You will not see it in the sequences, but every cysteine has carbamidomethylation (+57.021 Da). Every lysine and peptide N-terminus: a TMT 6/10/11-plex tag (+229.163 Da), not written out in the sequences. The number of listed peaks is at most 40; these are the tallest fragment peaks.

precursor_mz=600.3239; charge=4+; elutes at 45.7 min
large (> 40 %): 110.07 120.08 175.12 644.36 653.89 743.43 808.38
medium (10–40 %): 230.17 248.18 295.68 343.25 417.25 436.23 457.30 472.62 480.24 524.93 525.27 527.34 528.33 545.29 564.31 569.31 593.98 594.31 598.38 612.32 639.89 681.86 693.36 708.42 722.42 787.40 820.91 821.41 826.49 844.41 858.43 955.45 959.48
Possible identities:
- LPSALDNRPLHFDEFLER (prob. 0.99)
Modifications: only the fixed ones | Theoretical neutral mass: 2397.2644 Da | Error: +0.9 ppm | Share of listed intensity explained: 63% | Source protein: UvrABC system protein B (uvrB, A0A6P1ZIX3) | Location: 368-385 | Species: Oceanidesulfovibrio marinus | Neutral mass: 2397.266 Da | Order not shown by the fragments: P2-S3, N7-L10, L16-E17
Ions assigned: y1 = 175.12; y3 = 417.25; y4 = 564.31; y5 = 693.36; y6 = 808.38; y7 = 955.45; y12(3+) = 524.93; y13(2+) = 844.41; b1 = 343.25; b3 = 527.34; b4 = 598.38; b6 = 826.49; b10(2+) = 653.89; b11(2+) = 722.42; b13(3+) = 569.31; b14(3+) = 612.32; imm(H) = 110.07; imm(F) = 120.08; intact tag = 230.17; y12(3+) isotope = 525.27

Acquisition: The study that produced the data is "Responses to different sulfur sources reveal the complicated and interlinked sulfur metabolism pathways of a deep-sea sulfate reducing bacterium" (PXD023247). Material from Oceanidesulfovibrio marinus was analysed. The sample: run type: fraction series; strain: CS1; material: cells. The proteins had been digested by trypsin. Instrument: Q Exactive Plus, HCD.